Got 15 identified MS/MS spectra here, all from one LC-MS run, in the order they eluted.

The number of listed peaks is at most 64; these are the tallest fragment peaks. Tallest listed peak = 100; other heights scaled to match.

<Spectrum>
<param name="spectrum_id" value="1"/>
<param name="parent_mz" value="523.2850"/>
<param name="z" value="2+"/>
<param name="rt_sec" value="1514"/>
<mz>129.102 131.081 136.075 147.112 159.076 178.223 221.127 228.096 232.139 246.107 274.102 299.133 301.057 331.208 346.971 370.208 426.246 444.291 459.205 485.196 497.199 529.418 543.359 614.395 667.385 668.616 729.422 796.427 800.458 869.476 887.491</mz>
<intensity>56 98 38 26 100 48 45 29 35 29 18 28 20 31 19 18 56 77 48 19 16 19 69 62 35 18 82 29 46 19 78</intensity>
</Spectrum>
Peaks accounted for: y2 (232.139) | y3 (331.208) | y4 (444.291) | y5 (543.359) | y6 (614.395) | y7 (729.422) | y8 (800.458) | y9 (887.491) | b2 (159.076) | b3 (246.107) | y9-H2O (869.476) | b3-H2O (228.096) | b4-H2O (299.133) | b6-H2O (485.196) | a2 (131.081) | int SAD (274.102)
Sequence: SASADAVLVGR (confidence 0.99)
Molecular formula: C43H76N14O16 | Protein: Conserved transmembrane protein (MSMEI_6060, I7GFI8)

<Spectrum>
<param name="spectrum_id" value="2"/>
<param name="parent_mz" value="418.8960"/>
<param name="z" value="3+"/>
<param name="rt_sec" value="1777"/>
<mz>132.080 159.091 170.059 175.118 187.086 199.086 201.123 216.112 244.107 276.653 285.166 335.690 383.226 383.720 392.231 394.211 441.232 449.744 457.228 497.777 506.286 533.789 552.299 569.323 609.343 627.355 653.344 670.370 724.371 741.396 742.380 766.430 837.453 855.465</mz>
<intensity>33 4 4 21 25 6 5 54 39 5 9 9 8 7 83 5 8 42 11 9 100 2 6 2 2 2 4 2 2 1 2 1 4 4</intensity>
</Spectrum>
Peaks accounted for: y1 (175.118) | y4 (569.323) | y4²⁺ (285.166) | y5 (670.370) | y5²⁺ (335.690) | y6²⁺ (392.231) | y7²⁺ (449.744) | y8²⁺ (506.286) | b2 (244.107) | y4-NH3 (552.299) | y4-NH3²⁺ (276.653) | y5-NH3 (653.344) | y6-NH3 (766.430) | y6-H2O²⁺ (383.226) | y6-NH3²⁺ (383.720) | y7-NH3²⁺ (441.232) | y8-NH3²⁺ (497.777) | a2 (216.112) | Imm-W (159.091)
Sequence: GWLDLTHTRR (confidence 0.99)
Molecular formula: C55H87N19O15

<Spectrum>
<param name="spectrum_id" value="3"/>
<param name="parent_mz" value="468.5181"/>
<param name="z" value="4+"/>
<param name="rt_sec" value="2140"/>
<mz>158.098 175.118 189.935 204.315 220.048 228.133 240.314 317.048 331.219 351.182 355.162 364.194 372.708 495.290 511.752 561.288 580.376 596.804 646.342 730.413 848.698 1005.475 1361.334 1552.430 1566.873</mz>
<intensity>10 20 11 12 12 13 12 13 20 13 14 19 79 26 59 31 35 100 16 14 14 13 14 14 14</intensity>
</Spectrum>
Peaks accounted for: y1 (175.118) | y2 (331.219) | y6²⁺ (372.708) | y8²⁺ (511.752) | y9²⁺ (561.288) | y10²⁺ (596.804) | y11²⁺ (646.342) | b6 (580.376) | y6-NH3²⁺ (364.194) | y8-NH3 (1005.475)
Sequence: LKAPGLVAVYDQGLDRR (confidence 0.90)
Molecular formula: C83H139N25O24

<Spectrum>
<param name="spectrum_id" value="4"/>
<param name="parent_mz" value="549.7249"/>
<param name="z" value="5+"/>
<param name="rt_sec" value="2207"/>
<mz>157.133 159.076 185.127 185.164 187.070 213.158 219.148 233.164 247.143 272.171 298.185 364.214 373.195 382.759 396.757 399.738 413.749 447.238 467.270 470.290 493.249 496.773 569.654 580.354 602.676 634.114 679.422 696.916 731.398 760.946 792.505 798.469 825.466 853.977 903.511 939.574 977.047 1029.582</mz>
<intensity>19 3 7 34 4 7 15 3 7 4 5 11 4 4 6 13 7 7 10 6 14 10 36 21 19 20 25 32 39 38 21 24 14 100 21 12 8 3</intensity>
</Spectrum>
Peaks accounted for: y7 (798.469) | y7²⁺ (399.738) | y12²⁺ (696.916) | y14²⁺ (760.946) | y15²⁺ (825.466) | y16²⁺ (853.977) | y16³⁺ (569.654) | y17²⁺ (903.511) | y17³⁺ (602.676) | y18²⁺ (977.047) | b2 (213.158) | b6 (580.354) | b7 (679.422) | b8 (792.505) | b8²⁺ (396.757) | b9 (939.574) | b9²⁺ (470.290) | a2 (185.164) | int LA-CO (157.133) | int GE-CO (159.076) | int LA (185.127) | int GE (187.070) | int FV-CO (219.148) | int FV (247.143) | int PNRV (467.270)
Sequence: VIGRPGVIFVGEGAPNRVKPLLAQEK (confidence 0.90)
Molecular formula: C125H210N36O33 | Protein: Conserved transmembrane protein (MSMEI_4186, I7FPJ5)

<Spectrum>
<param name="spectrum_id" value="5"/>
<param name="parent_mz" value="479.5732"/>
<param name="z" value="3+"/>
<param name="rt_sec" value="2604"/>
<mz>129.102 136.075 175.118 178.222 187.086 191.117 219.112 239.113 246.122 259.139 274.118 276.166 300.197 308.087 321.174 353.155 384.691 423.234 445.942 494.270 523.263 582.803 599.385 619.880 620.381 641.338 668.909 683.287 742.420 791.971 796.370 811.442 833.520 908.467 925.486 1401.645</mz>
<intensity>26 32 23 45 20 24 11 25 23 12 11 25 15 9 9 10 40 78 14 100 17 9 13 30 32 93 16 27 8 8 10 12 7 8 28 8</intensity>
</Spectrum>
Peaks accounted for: y1 (175.118) | y2 (276.166) | y3 (423.234) | y4 (494.270) | y5 (641.338) | y5²⁺ (321.174) | y7 (811.442) | y8 (925.486) | b2 (274.118) | b6 (683.287) | b7 (796.370) | y2-NH3 (259.139) | y8-NH3 (908.467) | y9-NH3²⁺ (523.263) | a2 (246.122) | int FA-CO (191.117) | int FA (219.112) | int TH (239.113) | int THN (353.155)
Sequence: SWTHNGLFAFTR (confidence 0.99)
Molecular formula: C67H93N19O17 | Protein: Peptidase metallopeptidase domain-containing protein (MSMEG_1936, A0QTR4)

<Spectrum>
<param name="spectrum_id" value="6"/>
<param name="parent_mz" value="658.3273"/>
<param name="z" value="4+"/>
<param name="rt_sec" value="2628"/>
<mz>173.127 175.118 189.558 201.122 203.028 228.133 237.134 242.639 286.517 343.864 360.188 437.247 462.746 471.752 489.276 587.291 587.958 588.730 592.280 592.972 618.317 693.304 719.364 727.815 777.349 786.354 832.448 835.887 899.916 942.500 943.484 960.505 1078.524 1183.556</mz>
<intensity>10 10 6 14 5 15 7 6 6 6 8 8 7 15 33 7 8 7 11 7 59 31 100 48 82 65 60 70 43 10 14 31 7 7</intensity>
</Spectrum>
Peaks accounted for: y1 (175.118) | y4 (489.276) | y5 (618.317) | y6 (719.364) | y6²⁺ (360.188) | y7 (832.448) | y8 (960.505) | b13²⁺ (693.304) | b15²⁺ (786.354) | b16²⁺ (835.887) | b17²⁺ (899.916) | y8-H2O (942.500) | y8-NH3 (943.484) | y8-H2O²⁺ (471.752) | b14-H2O²⁺ (727.815) | b15-H2O²⁺ (777.349) | int TV-CO (173.127) | int TV (201.122) | int VQ (228.133)
Sequence: KTGEDNDAAHFQASVVQLTENTVR (confidence 0.90)
Molecular formula: C110H176N34O41 | Protein: Periplasmic binding protein (MSMEG_1039, A0QR99)

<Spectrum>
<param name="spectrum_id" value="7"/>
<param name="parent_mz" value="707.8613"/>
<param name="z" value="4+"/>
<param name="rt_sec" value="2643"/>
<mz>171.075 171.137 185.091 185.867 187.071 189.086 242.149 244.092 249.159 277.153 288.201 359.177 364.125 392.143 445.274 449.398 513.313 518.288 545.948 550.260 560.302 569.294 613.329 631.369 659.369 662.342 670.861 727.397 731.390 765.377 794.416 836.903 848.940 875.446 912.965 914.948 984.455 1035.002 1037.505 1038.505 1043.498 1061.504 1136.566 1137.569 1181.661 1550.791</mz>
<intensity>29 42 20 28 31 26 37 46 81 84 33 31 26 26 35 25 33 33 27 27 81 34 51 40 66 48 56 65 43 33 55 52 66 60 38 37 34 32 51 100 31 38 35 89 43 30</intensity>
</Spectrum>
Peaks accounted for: y4 (445.274) | y5 (560.302) | y6 (659.369) | y8 (875.446) | y10 (1061.504) | b12²⁺ (670.861) | b13²⁺ (727.397) | b15²⁺ (848.940) | b17²⁺ (912.965) | b19²⁺ (1035.002) | y10-H2O (1043.498) | y19-H2O²⁺ (1037.505) | b12-NH3²⁺ (662.342) | int DAG (244.092)
Sequence: GIGLMHKLQAYQLQDAGEDTVDANLK (confidence 0.90)
Molecular formula: C122H198N34O41S | Protein: Riboflavin biosynthesis protein RibBA (ribAB, I7GAE8)

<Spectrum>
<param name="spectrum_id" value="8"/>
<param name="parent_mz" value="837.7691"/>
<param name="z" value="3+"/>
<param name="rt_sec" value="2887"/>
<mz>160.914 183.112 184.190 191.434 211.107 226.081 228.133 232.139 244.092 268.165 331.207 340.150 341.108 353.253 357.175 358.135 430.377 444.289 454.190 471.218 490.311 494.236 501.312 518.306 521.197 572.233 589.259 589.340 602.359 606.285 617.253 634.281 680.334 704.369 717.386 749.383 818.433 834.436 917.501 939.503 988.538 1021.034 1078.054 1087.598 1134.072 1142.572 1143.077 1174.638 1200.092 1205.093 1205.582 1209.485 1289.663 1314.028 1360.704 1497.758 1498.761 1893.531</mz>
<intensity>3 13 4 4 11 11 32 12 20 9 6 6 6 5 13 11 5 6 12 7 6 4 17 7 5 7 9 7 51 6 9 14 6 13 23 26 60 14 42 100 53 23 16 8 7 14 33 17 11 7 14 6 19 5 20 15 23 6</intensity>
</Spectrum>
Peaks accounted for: y2 (232.139) | y3 (331.207) | y4 (444.289) | y5 (501.312) | y6 (602.359) | y7 (717.386) | y8 (818.433) | y9 (917.501) | y10 (988.538) | y11 (1087.598) | y12 (1174.638) | y13 (1289.663) | y14 (1360.704) | y15 (1497.758) | y15²⁺ (749.383) | y17²⁺ (834.436) | y19²⁺ (939.503) | y20²⁺ (1021.034) | y21²⁺ (1078.054) | y22²⁺ (1142.572) | b2 (228.133) | b3 (357.175) | b4 (471.218) | b5 (634.281) | y22-NH3²⁺ (1134.072) | b2-NH3 (211.107) | b3-NH3 (340.150) | b4-NH3 (454.190) | b5-NH3 (617.253) | b11-NH3 (1205.582) | a5 (606.285) | int NE-H2O (226.081) | int NE (244.092) | int PLG (268.165) | int NEN (358.135) | int PLGIH (518.306) | int NENY (521.197) | int PLGIHA (589.340) | y22²⁺ iso1 (1143.077) | y15 iso1 (1498.761)
Sequence: LNENYPLGIHADSVAVTDTGLVGR (confidence 0.99)
Molecular formula: C109H175N31O37

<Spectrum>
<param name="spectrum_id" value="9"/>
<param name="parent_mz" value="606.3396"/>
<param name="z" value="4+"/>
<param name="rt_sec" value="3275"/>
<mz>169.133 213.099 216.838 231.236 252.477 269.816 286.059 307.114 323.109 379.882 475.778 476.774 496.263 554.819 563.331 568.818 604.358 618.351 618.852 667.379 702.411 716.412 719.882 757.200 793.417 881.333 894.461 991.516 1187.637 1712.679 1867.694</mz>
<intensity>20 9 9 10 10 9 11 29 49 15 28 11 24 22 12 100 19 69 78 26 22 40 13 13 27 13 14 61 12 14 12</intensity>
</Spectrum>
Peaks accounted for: y5 (563.331) | y7 (793.417) | y8 (894.461) | y9 (991.516) | y9²⁺ (496.263) | y11 (1187.637) | b8²⁺ (475.778) | b9²⁺ (568.818) | b10²⁺ (618.351) | b12²⁺ (716.412) | b10²⁺ iso1 (618.852)
Sequence: RREQVLPAWVPVPTTEFAIGR (confidence 0.90)
Molecular formula: C111H176N32O29

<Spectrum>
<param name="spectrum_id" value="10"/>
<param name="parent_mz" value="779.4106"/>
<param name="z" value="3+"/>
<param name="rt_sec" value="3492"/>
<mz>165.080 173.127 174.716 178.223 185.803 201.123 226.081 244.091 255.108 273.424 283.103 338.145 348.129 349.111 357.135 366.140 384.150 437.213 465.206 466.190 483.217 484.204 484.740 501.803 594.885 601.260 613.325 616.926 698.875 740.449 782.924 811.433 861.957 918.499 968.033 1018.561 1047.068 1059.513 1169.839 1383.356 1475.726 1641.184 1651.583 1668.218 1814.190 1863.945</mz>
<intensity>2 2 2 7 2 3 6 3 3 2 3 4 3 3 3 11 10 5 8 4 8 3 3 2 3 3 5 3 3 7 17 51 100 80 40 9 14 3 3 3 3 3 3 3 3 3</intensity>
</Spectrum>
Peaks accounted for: y7 (740.449) | y13²⁺ (698.875) | y15²⁺ (782.924) | y16²⁺ (811.433) | y17²⁺ (861.957) | y18²⁺ (918.499) | y19²⁺ (968.033) | y20²⁺ (1018.561) | y21²⁺ (1047.068) | b2 (244.091) | b2-H2O (226.081) | b3-H2O (283.103) | b4-H2O (384.150) | b5-H2O (483.217) | b5-NH3 (484.204) | int TV-CO (173.127) | int TV (201.123)
Sequence: ENGTVITGPALEEAVDRVVGGPR (confidence 0.90)
Molecular formula: C99H166N30O35 | Protein: ATP-dependent zinc metalloprotease FtsH (ftsH, I7GG40)

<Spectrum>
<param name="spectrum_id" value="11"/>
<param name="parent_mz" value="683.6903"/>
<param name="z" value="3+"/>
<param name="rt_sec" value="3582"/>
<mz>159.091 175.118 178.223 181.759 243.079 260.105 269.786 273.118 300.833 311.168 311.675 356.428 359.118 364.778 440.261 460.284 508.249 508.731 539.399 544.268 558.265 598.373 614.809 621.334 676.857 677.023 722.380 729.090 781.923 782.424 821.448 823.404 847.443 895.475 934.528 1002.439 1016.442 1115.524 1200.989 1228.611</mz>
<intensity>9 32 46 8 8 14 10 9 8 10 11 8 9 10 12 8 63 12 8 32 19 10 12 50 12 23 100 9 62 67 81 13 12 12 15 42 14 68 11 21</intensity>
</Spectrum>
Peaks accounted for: y1 (175.118) | y4 (508.249) | y5 (621.334) | y5²⁺ (311.168) | y6 (722.380) | y7 (821.448) | y8 (934.528) | y17²⁺ (895.475) | b2 (260.105) | b10 (1002.439) | b11 (1115.524) | b11²⁺ (558.265) | b12 (1228.611) | b12²⁺ (614.809) | y2-NH3 (273.118)
Sequence: VC[+57.0215]LYGHSAGGLIVTLFADR (confidence 0.90)
Molecular formula: C92H145N25O26S

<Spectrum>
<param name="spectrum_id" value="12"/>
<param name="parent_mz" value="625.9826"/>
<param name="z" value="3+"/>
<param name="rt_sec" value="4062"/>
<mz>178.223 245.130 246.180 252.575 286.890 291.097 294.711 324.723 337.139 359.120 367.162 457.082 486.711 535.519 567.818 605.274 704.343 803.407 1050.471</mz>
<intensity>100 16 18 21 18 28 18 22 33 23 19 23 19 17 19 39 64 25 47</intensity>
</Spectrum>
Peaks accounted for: y2 (246.180) | y5 (605.274) | y6 (704.343) | y7 (803.407) | y9 (1050.471)
Sequence: ADSIVAGIVSC[+57.0215]VVEDDVK (confidence 0.90)
Molecular formula: C79H134N20O30S | Protein: DUF2993 domain-containing protein (MSMEI_0901, I7G2Q9)

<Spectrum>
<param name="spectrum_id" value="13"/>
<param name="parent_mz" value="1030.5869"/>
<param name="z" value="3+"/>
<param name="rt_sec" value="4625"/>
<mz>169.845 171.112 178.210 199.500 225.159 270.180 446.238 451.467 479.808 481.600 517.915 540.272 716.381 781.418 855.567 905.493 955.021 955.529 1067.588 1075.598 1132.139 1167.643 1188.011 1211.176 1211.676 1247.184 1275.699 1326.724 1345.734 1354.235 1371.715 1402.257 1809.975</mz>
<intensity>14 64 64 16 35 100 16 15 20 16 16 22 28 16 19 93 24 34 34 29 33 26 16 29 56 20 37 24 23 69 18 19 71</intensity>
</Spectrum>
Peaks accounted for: y5 (716.381) | y15 (1809.975) | y15²⁺ (905.493) | y16²⁺ (955.021) | y18²⁺ (1075.598) | y19²⁺ (1132.139) | y21²⁺ (1211.176) | y25²⁺ (1354.235) | b2 (171.112) | b3 (270.180) | y25-NH3²⁺ (1345.734) | y26-NH3²⁺ (1402.257) | y16²⁺ iso1 (955.529) | y21²⁺ iso1 (1211.676)
Sequence: VAVIGTGASAIQIVPEIVKDVAELHLYQR (confidence 0.90)
Molecular formula: C140H233N37O41

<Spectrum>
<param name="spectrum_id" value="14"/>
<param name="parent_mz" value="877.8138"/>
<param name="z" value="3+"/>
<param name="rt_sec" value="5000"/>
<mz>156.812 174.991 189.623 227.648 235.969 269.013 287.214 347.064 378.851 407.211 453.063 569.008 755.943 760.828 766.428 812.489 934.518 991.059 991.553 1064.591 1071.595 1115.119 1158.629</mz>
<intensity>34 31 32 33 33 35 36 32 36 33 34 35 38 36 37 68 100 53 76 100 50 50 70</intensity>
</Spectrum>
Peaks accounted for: y9 (1071.595) | y13²⁺ (755.943) | y14²⁺ (812.489) | y16²⁺ (934.518) | y17²⁺ (991.059) | y18²⁺ (1064.591) | y19²⁺ (1115.119) | y20²⁺ (1158.629) | y17²⁺ iso1 (991.553)
Sequence: SDLSTFLEDLALVRPTQLNFVPR (confidence 0.90)
Molecular formula: C119H191N31O36 | Protein: Carboxylic acid reductase (car, A0QWI7)

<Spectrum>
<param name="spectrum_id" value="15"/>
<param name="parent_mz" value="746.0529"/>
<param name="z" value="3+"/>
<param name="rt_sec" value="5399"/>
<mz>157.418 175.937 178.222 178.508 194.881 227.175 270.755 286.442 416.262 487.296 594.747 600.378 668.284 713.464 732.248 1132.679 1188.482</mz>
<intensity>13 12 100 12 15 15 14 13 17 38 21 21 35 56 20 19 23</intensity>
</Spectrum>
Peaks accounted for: y4 (416.262) | y5 (487.296) | y6 (600.378) | y7 (713.464) | b7 (732.248) | b11-H2O (1188.482)
Sequence: SPDSAC[+57.0215]NPYLTFAVLLAAGLR (confidence 0.90)
Molecular formula: C100H158N26O30S | Protein: Glutamine synthetase (glnA, A0R083)

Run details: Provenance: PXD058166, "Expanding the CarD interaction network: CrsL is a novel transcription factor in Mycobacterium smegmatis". Sampled organism(s): Mycolicibacterium smegmatis. FLAG pull-downs were used to find interaction partners of the essential transcription factor CarD and of ApeB in Mycobacterium smegmatis. Eluates from CarD-FLAG, ApeB-FLAG and untagged wild-type strains were analysed at exponential and stationary growth phase, one run each. Enzymatic digestion was performed using trypsin. Fragmentation: HCD; instrument: Orbitrap Fusion Lumos.